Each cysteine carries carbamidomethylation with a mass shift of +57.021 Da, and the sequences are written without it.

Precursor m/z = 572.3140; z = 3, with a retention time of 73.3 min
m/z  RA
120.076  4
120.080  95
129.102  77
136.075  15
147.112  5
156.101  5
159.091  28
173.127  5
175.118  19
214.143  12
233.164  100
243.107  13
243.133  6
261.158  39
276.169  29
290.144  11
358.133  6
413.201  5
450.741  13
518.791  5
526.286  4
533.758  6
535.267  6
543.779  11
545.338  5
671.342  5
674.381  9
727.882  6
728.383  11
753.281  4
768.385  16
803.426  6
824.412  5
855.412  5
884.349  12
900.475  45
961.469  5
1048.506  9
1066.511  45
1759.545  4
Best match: LFIFKPNSPSILDHS
Est. probability: 90%
Modified residues: none
Chemical formula: C81H123N19O22
Matched intensity: 52%
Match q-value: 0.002
Protein: Dolichyl-diphosphooligosaccharide--protein glycosyltransferase subunit 3 (OST3, P48439)
Position in protein: 135-149
Precursor neutral mass: 1713.920 Da
Fragment annotation:
immonium F	120.08
a2	233.16
y2	243.11
b2	261.16
int FK	276.17
y3	358.13
int PSILD	526.29
y10^2	533.76
y13^2	727.88
y7	768.39
y8	855.41
y10-18	1048.51
y10	1066.51

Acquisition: The sample is from Saccharomyces cerevisiae. Recorded for this sample: strain: BY4742 derivative; material: purified oligosaccharyltransferase complex; genotype: OST3 complex only (ost6 deletion, OST3 overexpression, OST4-1D4 tag); extract: tryptic peptides, EndoH deglycosylated. Enzyme: trypsin. Peptides were fragmented with HCD and the spectra were recorded on Q Exactive.